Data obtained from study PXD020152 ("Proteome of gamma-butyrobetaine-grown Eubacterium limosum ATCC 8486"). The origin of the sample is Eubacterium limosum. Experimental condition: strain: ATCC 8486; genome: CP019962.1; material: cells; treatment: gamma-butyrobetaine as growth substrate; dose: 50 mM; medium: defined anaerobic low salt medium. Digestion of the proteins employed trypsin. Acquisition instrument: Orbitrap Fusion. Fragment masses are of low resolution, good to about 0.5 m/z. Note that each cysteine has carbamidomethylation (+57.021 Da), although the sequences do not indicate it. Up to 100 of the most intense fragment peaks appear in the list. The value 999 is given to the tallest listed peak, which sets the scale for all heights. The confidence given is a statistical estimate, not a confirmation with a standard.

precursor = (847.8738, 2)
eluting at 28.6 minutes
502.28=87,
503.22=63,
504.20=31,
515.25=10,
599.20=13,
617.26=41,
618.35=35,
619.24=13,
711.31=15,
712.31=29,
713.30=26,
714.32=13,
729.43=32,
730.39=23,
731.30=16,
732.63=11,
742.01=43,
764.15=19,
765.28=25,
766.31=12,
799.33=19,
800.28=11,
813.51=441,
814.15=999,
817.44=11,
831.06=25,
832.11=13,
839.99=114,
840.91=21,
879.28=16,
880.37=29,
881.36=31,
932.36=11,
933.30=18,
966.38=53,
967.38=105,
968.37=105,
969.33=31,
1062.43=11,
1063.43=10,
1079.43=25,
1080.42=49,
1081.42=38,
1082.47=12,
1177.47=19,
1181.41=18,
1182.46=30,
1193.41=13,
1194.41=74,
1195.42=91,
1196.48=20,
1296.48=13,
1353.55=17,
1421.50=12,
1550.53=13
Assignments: 502.28 y4, 617.26 y5 +D, 966.38 y8 +SDF, 1079.43 y9 +L, 729.43 b7, 712.31 b7-NH3
Candidate: VDEGNTLSDFDPEEK
Estimated confidence: 90%
Modifications: none; Precursor mass error: +0.7 ppm; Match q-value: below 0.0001; Residues the ladder does not order: V1-T6, S8-F10, P12-K15